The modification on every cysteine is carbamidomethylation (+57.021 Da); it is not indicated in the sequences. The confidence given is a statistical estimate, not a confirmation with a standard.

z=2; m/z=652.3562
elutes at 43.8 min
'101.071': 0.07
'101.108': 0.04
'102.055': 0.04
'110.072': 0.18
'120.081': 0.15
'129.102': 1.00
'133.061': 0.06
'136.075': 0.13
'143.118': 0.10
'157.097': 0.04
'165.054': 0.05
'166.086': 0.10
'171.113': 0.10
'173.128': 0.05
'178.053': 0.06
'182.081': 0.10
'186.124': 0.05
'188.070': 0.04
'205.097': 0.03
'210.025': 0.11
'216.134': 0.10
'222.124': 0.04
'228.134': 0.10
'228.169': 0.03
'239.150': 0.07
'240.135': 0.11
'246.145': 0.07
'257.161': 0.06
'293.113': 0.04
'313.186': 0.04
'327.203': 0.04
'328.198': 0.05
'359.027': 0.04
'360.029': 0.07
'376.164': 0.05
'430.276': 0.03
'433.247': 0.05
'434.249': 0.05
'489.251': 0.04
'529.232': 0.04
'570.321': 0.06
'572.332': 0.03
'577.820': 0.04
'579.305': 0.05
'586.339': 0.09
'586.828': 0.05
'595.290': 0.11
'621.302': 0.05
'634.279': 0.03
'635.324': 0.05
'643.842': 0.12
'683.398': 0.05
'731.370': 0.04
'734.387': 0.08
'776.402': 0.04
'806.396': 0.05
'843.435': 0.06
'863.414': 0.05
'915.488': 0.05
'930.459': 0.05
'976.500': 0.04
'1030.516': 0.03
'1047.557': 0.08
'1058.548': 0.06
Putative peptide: KQALEICSKLN
Conf.: 0.99
Lower-ranked matches: none close
Elemental formula: C55H98N16O18S | Precursor error: +1.0 ppm | Share of listed intensity explained: 34% | Cleavages seen: 9 of 10 | Protein: NUAK family SNF1-like kinase 1 (NUAK1, O60285) | Protein's organism: Homo sapiens | Measured neutral mass: 1302.698 Da
Matched peaks: y1 at 133.06 | y2 at 246.15 | y5 at 621.30 | y6 at 734.39 | y7 at 863.41 | y8 at 976.50 | y9 at 1047.56 | b2 at 257.16 | b3 at 328.20 | b5 at 570.32 | b6 at 683.40 | b7 at 843.44 | b8 at 930.46 | b9 at 1058.55 | b10++ at 586.34 | y2-H2O at 228.13 | y9-NH3 at 1030.52 | y10-H2O++ at 579.31 | b2-H2O at 239.15 | b2-NH3 at 240.14 | b10-NH3++ at 577.82 | a1 at 101.11 | prec-NH3++ at 643.84 | internal QAL at 313.19 | internal CSK at 376.16 | internal ICSK at 489.25 | imm(Q) at 101.07 | imm(E) at 102.06

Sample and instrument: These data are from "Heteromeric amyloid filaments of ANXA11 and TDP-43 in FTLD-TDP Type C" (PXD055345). Organism: Homo sapiens. The sample: material: prefrontal cortex, sarkosyl-insoluble filament extract; clinical group: FTLD-TDP type C; extract: sarkosyl-insoluble, chymotrypsin digest; fraction: 3. Proteolytic enzyme: chymotrypsin. Fragmentation was carried out by HCD, with Q Exactive Plus as the instrument.